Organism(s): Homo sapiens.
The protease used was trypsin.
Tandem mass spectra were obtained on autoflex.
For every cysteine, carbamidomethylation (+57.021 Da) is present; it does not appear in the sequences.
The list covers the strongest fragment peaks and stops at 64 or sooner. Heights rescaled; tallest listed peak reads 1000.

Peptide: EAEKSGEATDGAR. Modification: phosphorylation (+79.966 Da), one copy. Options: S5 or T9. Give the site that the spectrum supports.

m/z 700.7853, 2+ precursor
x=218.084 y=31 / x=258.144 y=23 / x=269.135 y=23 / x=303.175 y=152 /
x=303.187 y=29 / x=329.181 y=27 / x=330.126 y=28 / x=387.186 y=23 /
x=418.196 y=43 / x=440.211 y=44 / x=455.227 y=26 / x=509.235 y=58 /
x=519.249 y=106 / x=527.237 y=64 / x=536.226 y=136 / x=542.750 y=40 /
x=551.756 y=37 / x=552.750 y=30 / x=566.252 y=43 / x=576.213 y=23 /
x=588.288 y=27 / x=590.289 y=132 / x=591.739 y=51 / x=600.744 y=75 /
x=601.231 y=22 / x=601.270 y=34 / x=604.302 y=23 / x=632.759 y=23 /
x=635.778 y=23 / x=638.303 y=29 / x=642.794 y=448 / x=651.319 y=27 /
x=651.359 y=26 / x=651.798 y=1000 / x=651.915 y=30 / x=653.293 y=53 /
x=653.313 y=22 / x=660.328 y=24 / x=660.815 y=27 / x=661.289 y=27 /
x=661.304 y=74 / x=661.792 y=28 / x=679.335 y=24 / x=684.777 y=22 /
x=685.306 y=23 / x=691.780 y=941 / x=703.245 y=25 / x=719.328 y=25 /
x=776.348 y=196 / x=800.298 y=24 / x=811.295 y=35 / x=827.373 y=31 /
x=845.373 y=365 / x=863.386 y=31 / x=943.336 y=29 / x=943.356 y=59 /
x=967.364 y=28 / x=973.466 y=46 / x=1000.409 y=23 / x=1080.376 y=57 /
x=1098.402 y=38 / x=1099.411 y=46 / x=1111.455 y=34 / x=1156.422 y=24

y5 at 519.249, y6 at 590.289 and y8 at 776.348 will fit S5 but will not fit T9. The peptide is EAEKS(+79.97)GEATDGAR, with the modification on S5.

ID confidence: high
Peak labels: parent-98^2+ (651.798) | parent-18^2+ (691.780) | y9-98 (845.373) | y8 (776.348) | y3 (303.175) | y10^2+ (536.226) | y6 (590.289) | y5 (519.249) | y11^2+ (600.744) | b5-98 (527.237) | y9 (943.356) | b10-18 (1080.376) | y11-18^2+ (591.739) | y10-98 (973.466) | b10 isotope (1099.411) | b4-18 (440.211) | y4 (418.196) | b10 (1098.402) | y11-98^2+ (551.756) | b7 (811.295) | b3 (330.126) | internal AEK (329.181) | y7 (719.328) | internal EK (258.144) | b10-98 (1000.409)